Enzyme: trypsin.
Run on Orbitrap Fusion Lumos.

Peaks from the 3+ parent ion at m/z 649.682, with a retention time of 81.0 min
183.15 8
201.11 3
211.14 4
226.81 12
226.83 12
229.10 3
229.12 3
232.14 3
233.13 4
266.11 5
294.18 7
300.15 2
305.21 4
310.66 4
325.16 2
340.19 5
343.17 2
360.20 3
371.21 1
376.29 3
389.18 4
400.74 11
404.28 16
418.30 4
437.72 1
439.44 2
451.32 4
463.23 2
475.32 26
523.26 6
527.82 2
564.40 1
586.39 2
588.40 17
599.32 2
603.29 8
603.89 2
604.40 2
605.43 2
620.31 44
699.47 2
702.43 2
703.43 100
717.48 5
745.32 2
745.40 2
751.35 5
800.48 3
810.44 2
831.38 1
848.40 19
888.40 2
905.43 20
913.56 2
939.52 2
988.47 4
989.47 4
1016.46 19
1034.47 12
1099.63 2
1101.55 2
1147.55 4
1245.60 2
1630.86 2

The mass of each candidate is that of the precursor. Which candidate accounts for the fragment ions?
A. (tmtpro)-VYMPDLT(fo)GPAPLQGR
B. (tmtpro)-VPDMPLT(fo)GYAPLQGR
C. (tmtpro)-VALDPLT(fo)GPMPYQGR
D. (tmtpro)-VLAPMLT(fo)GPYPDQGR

Select C ((tmtpro)-VALDPLT(fo)GPMPYQGR).

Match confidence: 90%
Fragment matches: int(PL-CO) (183.15); int(PM-CO) (201.11); int(PL) (211.14); int(PM) (229.10); int(LD) (229.12); y(2) (232.14); int(ALD) (300.15); whole tag (305.21); y(5)(2+) (310.66); int(PLT(fo)) (340.19); y(3)-NH3 (343.17); y(3) (360.20); a(1) (376.29); int(PYQ) (389.18); b(1) (404.28); b(2) (475.32); y(4) (523.26); b(3) (588.40); y(5)-NH3 (603.29); y(5) (620.31); b(4) (703.43); y(6) (751.35); b(5) (800.48); y(7)-NH3 (831.38); y(7) (848.40); y(8)-NH3 (888.40); y(8) (905.43); b(6) (913.56); y(9)-H2O (1016.46); y(9) (1034.47); b(8) (1099.63); y(10) (1147.55)